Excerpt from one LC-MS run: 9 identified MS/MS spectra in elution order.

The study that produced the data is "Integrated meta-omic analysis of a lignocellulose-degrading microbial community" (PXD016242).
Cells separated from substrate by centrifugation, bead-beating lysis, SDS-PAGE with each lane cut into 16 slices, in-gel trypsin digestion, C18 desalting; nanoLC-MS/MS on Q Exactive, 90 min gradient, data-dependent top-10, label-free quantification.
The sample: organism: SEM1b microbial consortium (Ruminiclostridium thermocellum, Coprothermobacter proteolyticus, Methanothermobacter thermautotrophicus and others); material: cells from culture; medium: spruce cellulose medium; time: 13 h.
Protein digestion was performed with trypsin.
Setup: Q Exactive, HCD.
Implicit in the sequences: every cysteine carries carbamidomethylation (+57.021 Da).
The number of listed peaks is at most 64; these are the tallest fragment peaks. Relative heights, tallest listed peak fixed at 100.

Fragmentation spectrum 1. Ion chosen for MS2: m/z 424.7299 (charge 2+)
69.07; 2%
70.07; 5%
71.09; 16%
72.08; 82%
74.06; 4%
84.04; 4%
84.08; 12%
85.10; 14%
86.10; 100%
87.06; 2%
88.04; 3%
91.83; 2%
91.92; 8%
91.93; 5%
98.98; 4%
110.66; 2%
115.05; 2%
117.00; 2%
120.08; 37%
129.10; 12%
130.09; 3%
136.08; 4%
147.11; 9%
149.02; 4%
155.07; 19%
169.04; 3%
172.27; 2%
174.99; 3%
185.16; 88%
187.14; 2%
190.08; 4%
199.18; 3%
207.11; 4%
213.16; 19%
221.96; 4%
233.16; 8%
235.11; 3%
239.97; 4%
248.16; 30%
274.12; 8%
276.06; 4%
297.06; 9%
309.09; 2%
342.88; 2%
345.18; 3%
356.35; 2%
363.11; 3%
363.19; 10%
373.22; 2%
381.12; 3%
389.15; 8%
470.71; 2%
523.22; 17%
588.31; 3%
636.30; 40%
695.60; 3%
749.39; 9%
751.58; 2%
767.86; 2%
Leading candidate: VILCDTK
Confidence: very high, 99%
Could also be: none
Elemental formula: C36H65N9O12S; Calculated mass: 847.4473 Da; Bond coverage: 6 of 6; Protein: Malic protein NAD-binding protein (Cthe_0344, A3DCA3); Position in protein: 211-217
What each peak is: 72.08 [Imm-V], 74.06 [Imm-T], 84.08 [Imm-K-NH3], 86.10 [Imm-L/I], 88.04 [Imm-D], 129.10 [y1-H2O], 130.09 [y1-NH3], 147.11 [y1], 185.16 [a2], 213.16 [b2], 248.16 [y2], 274.12 [int LC], 276.06 [int CD], 345.18 [y3-H2O], 363.19 [y3], 389.15 [int LCD], 523.22 [y4], 636.30 [y5], 749.39 [y6]

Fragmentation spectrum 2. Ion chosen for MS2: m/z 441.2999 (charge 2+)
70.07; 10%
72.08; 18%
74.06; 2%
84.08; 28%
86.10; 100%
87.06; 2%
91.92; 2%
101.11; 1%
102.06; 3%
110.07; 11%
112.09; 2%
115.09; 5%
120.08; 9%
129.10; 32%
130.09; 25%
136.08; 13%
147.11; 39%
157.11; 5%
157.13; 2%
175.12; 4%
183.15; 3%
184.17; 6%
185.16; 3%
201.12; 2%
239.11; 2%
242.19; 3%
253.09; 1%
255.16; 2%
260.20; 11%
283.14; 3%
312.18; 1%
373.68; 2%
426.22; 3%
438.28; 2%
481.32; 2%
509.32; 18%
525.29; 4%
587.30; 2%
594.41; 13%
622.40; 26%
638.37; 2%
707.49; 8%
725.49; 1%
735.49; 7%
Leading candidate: RPIAAILK
Confidence: very high, 98%
Could also be: none
Elemental formula: C41H76N12O9; Calculated mass: 880.5858 Da; Bond coverage: 5 of 7
What each peak is: 70.07 [Imm-P], 84.08 [Imm-K-NH3], 86.10 [Imm-L/I], 101.11 [Imm-K], 112.09 [Imm-R-NH3], 129.10 [y1-H2O], 130.09 [y1-NH3], 147.11 [y1], 242.19 [y2-H2O], 255.16 [b5^2], 260.20 [y2], 438.28 [b4], 481.32 [a5], 509.32 [b5], 594.41 [a6], 622.40 [b6], 707.49 [a7], 725.49 [y7], 735.49 [b7]
Probable co-eluting peptide: KDLTEVLVNHR, charge 3, m/z 441.92; its peaks: 175.12 [y1], 312.18 [y2], 426.22 [y3], 525.29 [y4], 587.30 [b5], 638.37 [y5]

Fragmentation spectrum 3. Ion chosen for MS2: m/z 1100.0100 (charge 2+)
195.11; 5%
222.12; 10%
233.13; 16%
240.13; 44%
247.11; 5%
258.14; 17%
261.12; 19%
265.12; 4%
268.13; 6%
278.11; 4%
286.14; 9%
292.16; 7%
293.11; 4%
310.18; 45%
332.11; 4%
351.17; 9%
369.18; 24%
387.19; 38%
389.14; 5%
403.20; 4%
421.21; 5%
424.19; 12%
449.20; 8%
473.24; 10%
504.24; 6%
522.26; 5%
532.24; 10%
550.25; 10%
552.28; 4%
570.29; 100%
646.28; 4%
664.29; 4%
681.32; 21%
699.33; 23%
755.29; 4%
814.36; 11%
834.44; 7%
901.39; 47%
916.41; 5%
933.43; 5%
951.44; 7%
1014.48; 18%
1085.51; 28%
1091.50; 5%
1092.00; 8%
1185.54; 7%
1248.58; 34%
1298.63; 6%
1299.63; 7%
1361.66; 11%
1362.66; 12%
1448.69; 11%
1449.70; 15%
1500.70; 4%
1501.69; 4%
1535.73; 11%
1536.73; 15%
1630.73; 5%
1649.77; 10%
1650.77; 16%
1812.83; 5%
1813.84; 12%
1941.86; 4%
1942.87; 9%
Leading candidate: EKEYNSSIYAISDEPYYK
Confidence: very high, 99%
Could also be: none
Elemental formula: C100H143N21O35; Calculated mass: 2198.0055 Da; Bond coverage: 15 of 17; Protein: Aminotransferase (Cthe_0580, A3DCY7); Position in protein: 202-219
What each peak is: 233.13 [int PY-CO], 240.13 [b2-H2O], 258.14 [b2], 261.12 [int PY], 265.12 [int EY-CO], 278.11 [int YN], 292.16 [y2-H2O], 293.11 [int EY], 310.18 [y2], 332.11 [int SDE], 369.18 [b3-H2O], 387.19 [b3], 403.20 [int KEY-H2O], 421.21 [int KEY], 424.19 [int PYY], 473.24 [y3], 522.26 [a4], 532.24 [b4-H2O], 550.25 [b4], 552.28 [y4-H2O], 570.29 [y4], 646.28 [b5-H2O], 664.29 [b5], 699.33 [y5], 814.36 [y6], 901.39 [y7], 933.43 [b8-H2O], 951.44 [b8], 1014.48 [y8], 1085.51 [y9], 1091.50 [parent-NH3^2], 1092.00 [parent-NH3^2 13C], 1185.54 [b10], 1248.58 [y10], 1298.63 [b11], 1299.63 [b11 13C], 1361.66 [y11], 1362.66 [y11 13C], 1448.69 [y12], 1449.70 [y12 13C], 1535.73 [y13], 1536.73 [y13 13C], 1649.77 [y14], 1650.77 [y14 13C], 1812.83 [y15], 1941.86 [y16], 1942.87 [y16 13C]

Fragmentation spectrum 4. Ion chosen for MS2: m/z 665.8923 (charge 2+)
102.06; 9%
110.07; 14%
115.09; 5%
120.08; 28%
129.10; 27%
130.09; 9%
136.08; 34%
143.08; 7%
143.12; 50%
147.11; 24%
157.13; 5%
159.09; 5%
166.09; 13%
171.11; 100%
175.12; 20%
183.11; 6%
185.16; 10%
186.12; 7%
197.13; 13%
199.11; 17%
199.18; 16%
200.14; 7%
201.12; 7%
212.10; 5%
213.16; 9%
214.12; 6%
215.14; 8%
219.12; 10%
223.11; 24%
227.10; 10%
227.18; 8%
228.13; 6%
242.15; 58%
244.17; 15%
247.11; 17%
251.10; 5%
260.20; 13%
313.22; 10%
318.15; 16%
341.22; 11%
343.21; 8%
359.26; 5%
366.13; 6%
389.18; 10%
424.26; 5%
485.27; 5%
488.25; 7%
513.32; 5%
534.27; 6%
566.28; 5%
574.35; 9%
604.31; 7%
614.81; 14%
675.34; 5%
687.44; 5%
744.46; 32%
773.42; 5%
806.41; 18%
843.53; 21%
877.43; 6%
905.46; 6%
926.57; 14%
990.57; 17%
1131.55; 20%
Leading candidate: VAAVM(+15.99)VGINTVLK
Confidence: very high, 99%
Could also be: none
Elemental formula: C59H107N15O17S; Calculated mass: 1329.7690 Da; Bond coverage: 10 of 12; Protein: Riboflavin biosynthesis protein RibD (Cthe_0104, A3DBL6); Position in protein: 188-200
What each peak is: 129.10 [y1-H2O], 130.09 [y1-NH3], 143.12 [a2], 147.11 [y1], 171.11 [b2], 242.15 [b3], 260.20 [y2], 313.22 [a4], 318.15 [int AVM(+15.99)], 341.22 [b4], 359.26 [y3], 389.18 [int AAVM(+15.99)], 424.26 [b5-CH4SO], 488.25 [b5], 574.35 [y5], 687.44 [y6], 744.46 [y7], 843.53 [y8], 926.57 [y9-CH4SO], 990.57 [y9]

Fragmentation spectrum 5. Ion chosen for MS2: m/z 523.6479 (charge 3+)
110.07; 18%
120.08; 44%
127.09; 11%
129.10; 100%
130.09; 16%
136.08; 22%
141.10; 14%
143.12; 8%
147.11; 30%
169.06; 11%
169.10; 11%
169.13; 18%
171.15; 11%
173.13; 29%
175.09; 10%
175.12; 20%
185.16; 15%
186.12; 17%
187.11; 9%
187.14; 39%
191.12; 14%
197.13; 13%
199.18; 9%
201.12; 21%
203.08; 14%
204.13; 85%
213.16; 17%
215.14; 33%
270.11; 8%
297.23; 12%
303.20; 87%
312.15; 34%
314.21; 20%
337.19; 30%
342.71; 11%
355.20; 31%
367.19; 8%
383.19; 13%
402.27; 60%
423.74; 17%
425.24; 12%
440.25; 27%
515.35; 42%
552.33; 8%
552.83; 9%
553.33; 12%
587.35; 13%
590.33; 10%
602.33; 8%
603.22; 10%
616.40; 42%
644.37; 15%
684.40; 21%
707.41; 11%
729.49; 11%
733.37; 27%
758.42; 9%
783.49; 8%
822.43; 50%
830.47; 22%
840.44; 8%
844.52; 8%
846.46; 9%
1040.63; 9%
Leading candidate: EGTIKPVDLTLVVGK
Confidence: very high, 99%
Could also be: none
Elemental formula: C71H125N17O22; Calculated mass: 1567.9185 Da; Bond coverage: 9 of 14; Protein: 6-phosphofructokinase 1 (Phosphofructokinase 1)(Phosphohexokinase 1) (ATP-PFK) (COPRO5265_0860, B5Y8V1); Position in protein: 312-326
What each peak is: 129.10 [y1-H2O], 130.09 [y1-NH3], 147.11 [y1], 169.06 [b2-H2O], 186.12 [y2-H2O], 187.11 [y2-NH3], 204.13 [y2], 270.11 [b3-H2O], 303.20 [y3], 312.15 [int PVD], 314.21 [int TLV], 383.19 [b4-H2O], 402.27 [y4], 425.24 [int PVDL], 440.25 [int KPVD], 515.35 [y5], 616.40 [y6], 707.41 [b7-H2O], 729.49 [y7], 822.43 [b8-H2O], 840.44 [b8], 844.52 [y8], 1040.63 [y10]

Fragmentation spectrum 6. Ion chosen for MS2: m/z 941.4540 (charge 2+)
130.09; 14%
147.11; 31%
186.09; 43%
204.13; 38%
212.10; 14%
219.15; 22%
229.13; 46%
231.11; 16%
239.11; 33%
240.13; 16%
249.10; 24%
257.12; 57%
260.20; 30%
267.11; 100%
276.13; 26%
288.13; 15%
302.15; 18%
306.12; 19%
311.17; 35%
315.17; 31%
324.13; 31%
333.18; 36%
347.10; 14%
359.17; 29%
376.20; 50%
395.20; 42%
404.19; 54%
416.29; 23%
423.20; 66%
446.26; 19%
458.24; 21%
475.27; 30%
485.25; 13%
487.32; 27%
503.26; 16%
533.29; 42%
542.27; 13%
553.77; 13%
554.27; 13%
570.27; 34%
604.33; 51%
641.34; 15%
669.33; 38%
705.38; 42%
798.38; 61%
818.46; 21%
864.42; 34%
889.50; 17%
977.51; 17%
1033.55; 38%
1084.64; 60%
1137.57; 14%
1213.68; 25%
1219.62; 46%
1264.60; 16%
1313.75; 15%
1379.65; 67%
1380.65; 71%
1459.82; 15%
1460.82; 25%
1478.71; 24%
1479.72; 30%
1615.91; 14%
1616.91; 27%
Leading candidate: GAGAFVCGEGSALTASIEGK
Confidence: very high, 99%
Could also be: none
Elemental formula: C79H128N22O29S; Calculated mass: 1880.8938 Da; Bond coverage: 15 of 19; Protein: NADH dehydrogenase (Quinone) (Cthe_0429, A3DCI8); Position in protein: 305-324
What each peak is: 130.09 [y1-NH3], 147.11 [y1], 186.09 [b3], 204.13 [y2], 229.13 [a4], 239.11 [b4-H2O], 257.12 [b4], 276.13 [int GAF], 315.17 [y3-H2O], 333.18 [y3], 347.10 [int CGE], 376.20 [a5], 404.19 [b5], 446.26 [y4], 475.27 [a6], 485.25 [b6-H2O], 503.26 [b6], 533.29 [y5], 604.33 [y6], 705.38 [y7], 818.46 [y8], 889.50 [y9], 1033.55 [y11], 1219.62 [y13], 1379.65 [y14], 1380.65 [y14 13C], 1478.71 [y15], 1479.72 [y15 13C]

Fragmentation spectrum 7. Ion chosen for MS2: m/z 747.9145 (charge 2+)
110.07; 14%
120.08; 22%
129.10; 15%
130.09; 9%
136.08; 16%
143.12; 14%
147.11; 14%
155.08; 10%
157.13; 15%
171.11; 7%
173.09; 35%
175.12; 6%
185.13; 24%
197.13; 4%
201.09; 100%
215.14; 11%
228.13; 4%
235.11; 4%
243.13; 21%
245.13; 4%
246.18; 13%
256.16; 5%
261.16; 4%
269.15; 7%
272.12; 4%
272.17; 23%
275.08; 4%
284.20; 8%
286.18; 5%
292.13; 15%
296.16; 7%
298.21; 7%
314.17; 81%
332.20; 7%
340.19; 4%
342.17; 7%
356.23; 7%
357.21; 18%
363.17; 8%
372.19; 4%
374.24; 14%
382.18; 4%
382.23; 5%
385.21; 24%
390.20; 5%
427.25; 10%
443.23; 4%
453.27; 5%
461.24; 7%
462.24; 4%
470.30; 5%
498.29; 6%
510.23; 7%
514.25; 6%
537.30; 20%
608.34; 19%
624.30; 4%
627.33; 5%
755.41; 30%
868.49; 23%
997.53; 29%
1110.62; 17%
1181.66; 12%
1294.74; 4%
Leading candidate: AELALEIFAYQVK
Confidence: very high, 99%
Could also be: none
Elemental formula: C71H111N15O20; Calculated mass: 1493.8130 Da; Bond coverage: 11 of 12; Protein: Acetate kinase (ackA, L7VPA4); Position in protein: 297-309
What each peak is: 120.08 [Imm-F], 129.10 [y1-H2O], 130.09 [y1-NH3], 136.08 [Imm-Y], 147.11 [y1], 157.13 [int LA-CO], 173.09 [a2], 185.13 [int LA], 201.09 [b2], 215.14 [int EL-CO], 228.13 [int QV], 235.11 [int AY], 243.13 [int EL], 246.18 [y2], 261.16 [int IF], 286.18 [a3], 292.13 [int YQ], 296.16 [b3-H2O], 298.21 [int LAL], 314.17 [b3], 332.20 [int IFA], 356.23 [y3-H2O], 357.21 [y3-NH3], 363.17 [int AYQ], 372.19 [int EIF-H2O], 374.24 [y3], 382.18 [int FAY], 385.21 [b4], 390.20 [int EIF], 427.25 [int ELAL], 461.24 [int EIFA], 462.24 [int AYQV], 470.30 [a5], 498.29 [b5], 510.23 [int FAYQ], 537.30 [y4], 608.34 [y5], 627.33 [b6], 755.41 [y6], 868.49 [y7], 997.53 [y8], 1110.62 [y9], 1181.66 [y10], 1294.74 [y11]

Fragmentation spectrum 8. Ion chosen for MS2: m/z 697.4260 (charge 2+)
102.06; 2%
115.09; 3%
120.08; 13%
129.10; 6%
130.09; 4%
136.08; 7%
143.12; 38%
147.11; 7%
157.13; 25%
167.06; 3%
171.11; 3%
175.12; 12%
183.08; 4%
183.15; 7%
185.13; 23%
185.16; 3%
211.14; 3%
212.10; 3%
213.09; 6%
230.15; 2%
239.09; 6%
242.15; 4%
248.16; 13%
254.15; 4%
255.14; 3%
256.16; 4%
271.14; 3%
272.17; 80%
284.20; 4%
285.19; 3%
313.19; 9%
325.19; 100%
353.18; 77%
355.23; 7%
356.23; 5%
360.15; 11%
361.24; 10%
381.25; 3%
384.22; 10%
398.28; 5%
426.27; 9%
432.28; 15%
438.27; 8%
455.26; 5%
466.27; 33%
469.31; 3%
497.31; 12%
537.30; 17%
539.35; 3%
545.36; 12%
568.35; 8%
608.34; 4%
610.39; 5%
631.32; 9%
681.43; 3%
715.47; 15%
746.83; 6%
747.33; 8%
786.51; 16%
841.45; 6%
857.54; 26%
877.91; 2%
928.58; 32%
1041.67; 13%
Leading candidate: (-17.03)-QAGILAAAGIIALTK
Confidence: very high, 99%
Could also be: none
Elemental formula: C64H112N16O18; Calculated mass: 1392.8341 Da; Bond coverage: 11 of 14; Protein: Serine hydroxymethyltransferase (glyA1, B5Y6Y3); Position in protein: 238-252
What each peak is: 129.10 [y1-H2O], 130.09 [y1-NH3], 147.11 [y1], 183.08 [b2], 212.10 [a3], 230.15 [y2-H2O], 242.15 [int AGI], 248.16 [y2], 256.16 [int LAA], 271.14 [int AAAG], 284.20 [int GIL], 313.19 [int AAGI], 325.19 [a4], 353.18 [b4], 355.23 [int AGIL], 361.24 [y3], 432.28 [y4], 438.27 [a5], 466.27 [b5], 537.30 [b6], 545.36 [y5], 608.34 [b7], 715.47 [y7], 786.51 [y8], 857.54 [y9], 928.58 [y10], 1041.67 [y11]

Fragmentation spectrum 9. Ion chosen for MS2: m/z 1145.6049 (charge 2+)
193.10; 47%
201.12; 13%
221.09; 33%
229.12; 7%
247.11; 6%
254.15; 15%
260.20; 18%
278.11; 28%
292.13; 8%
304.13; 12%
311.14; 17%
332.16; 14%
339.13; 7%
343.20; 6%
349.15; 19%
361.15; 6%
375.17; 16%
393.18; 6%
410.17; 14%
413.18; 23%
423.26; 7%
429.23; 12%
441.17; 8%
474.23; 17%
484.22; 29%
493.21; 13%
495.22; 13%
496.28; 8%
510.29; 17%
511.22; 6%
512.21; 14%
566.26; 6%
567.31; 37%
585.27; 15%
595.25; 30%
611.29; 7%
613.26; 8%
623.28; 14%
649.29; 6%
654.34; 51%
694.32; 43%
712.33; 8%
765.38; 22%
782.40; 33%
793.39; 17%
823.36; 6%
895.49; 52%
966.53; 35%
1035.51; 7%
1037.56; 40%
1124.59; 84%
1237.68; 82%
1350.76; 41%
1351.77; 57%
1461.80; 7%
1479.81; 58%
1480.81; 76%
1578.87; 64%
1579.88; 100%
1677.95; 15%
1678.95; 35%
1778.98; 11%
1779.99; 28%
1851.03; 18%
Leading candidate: GYGYATVVEILSAALQSGSYLK
Confidence: very high, 99%
Could also be: none
Elemental formula: C105H164N24O33; Calculated mass: 2289.1893 Da; Bond coverage: 19 of 21; Protein: Malate dehydrogenase Mdh (mdh, L7VTK5); Position in protein: 246-267
What each peak is: 193.10 [a2], 201.12 [int TV], 221.09 [b2], 229.12 [int VE], 260.20 [y2], 278.11 [b3], 292.13 [int GYA], 343.20 [int LSAA], 393.18 [int GYAT], 413.18 [a4], 423.26 [y3], 429.23 [int TVVE], 441.17 [b4], 484.22 [a5], 510.29 [y4], 512.21 [b5], 567.31 [y5], 585.27 [a6], 595.25 [b6-H2O], 613.26 [b6], 654.34 [y6], 694.32 [b7-H2O], 712.33 [b7], 765.38 [y7-NH3], 782.40 [y7], 793.39 [b8-H2O], 895.49 [y8], 966.53 [y9], 1035.51 [b10-H2O], 1037.56 [y10], 1124.59 [y11], 1237.68 [y12], 1350.76 [y13], 1351.77 [y13 13C], 1461.80 [y14-H2O], 1479.81 [y14], 1480.81 [y14 13C], 1578.87 [y15], 1579.88 [y15 13C], 1677.95 [y16], 1778.98 [y17]